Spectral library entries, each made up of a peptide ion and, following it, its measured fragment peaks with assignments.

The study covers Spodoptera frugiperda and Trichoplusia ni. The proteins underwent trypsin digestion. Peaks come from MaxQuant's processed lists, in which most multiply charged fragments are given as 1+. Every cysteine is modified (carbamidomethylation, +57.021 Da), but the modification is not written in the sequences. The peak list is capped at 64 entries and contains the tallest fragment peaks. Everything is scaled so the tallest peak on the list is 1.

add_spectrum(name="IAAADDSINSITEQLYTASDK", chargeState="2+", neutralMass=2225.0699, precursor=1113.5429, ms2={110.072: 0.235, 115.087: (0.161, "int(AA-CO)"), 120.081: 0.213, 129.102: (0.346, "y1-H2O"), 130.087: (0.155, "y1-NH3"), 136.076: (0.317, "imm. Y"), 143.082: (0.283, "int(AA)"), 147.113: (0.345, "y1"), 157.134: (0.428, "a2"), 175.119: 0.291, 185.129: (1.000, "b2"), 201.123: (0.171, "int(SI)"), 211.144: 0.218, 213.087: (0.158, "int(TE-H2O)"), 214.119: (0.144, "int(AAA)"), 231.097: (0.159, "int(TE)"), 256.166: (0.768, "b3"), 258.109: (0.315, "int(EQ)"), 262.138: (0.190, "y2"), 298.141: 0.139, 299.207: (0.138, "a4"), 302.098: (0.135, "int(ADD)"), 315.166: (0.121, "int(SIN)"), 318.092: (0.139, "int(DDS)"), 325.187: 0.133, 327.203: (0.143, "b4"), 329.146: (0.232, "int(AAAD)"), 349.172: (0.578, "y3"), 359.155: (0.215, "int(TEQ)"), 373.137: (0.396, "int(AADD)"), 420.210: (0.467, "y4"), 442.160: 0.138, 444.172: 0.191, 460.167: 0.143, 472.238: (0.127, "int(ITEQ)"), 484.207: 0.159, 521.257: (0.870, "y5"), 555.240: 0.123, 570.243: 0.155, 573.254: 0.152, 598.271: 0.123, 608.267: 0.140, 616.298: (0.202, "a7"), 626.279: (0.286, "b7-H2O"), 644.283: (0.128, "b7"), 684.321: (0.899, "y6"), 704.320: 0.125, 774.870: 0.160, 775.361: 0.181, 797.401: (0.487, "y7"), 828.398: 0.211, 908.438: (0.180, "y8-NH3"), 925.462: (0.373, "y8"), 1054.505: (0.346, "y9"), 1155.553: (0.943, "y10"), 1157.571: 0.141, 1268.638: (0.326, "y11"), 1335.766: 0.259, 1355.665: (0.451, "y12"), 1451.684: 0.394, 1469.717: (0.383, "y13"), 1470.706: 0.402, 1548.715: 0.234, 1582.793: (0.220, "y14")})
How sure: confident